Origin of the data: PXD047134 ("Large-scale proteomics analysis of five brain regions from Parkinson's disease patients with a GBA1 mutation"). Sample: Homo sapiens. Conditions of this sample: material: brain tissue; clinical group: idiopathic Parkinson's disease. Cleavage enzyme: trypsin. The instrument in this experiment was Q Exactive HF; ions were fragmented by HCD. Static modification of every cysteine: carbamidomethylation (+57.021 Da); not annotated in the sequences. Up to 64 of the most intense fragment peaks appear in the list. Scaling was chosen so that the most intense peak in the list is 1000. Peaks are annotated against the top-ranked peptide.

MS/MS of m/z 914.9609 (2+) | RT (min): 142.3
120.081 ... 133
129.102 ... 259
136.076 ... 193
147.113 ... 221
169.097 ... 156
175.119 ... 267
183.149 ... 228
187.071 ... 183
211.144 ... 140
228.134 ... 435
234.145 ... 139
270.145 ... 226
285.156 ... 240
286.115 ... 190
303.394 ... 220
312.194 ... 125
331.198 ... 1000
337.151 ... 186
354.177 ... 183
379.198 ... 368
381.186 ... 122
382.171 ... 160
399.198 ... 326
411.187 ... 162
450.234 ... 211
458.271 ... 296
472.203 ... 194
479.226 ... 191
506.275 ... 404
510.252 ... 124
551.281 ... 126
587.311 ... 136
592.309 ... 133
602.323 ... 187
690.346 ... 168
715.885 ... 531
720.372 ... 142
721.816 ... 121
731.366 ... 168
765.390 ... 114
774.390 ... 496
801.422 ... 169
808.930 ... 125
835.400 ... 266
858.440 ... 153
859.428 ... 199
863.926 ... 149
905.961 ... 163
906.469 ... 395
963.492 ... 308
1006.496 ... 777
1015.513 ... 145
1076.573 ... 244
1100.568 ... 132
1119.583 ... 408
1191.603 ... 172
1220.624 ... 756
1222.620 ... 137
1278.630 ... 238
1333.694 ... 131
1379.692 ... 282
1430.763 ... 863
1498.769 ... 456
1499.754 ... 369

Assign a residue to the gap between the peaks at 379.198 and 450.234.
That is a gap of 71.036, so it matches alanine (A) (residue mass 71.037).

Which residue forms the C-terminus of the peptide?
R, that is, arginine.

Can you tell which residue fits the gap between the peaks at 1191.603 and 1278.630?
The observed gap, 87.027, agrees with the residue mass of serine (S), 87.032.

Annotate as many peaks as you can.
175.119  y_1
270.145  internal-PAT
379.198  b_4
450.234  b_5
472.203  internal-PATSD
506.275  y_4
551.281  b_6
690.346  y_12++
720.372  y_6
765.390  y_14-H2O++
774.390  y_14++
835.400  y_7
905.961  parent-H2O++
963.492  y_8
1076.573  y_9
1191.603  y_10
1278.630  y_11
1379.692  y_12

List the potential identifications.
[Gln->pyro-Glu]-QGLPATSDIKDVDSLMR (confidence 0.99)

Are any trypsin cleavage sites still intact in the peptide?
The sequence shows 1: after K10.

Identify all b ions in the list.
b4, b5 and b6.

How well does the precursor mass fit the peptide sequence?
The deviation from the calculated m/z of 914.9591 is +2.0 ppm.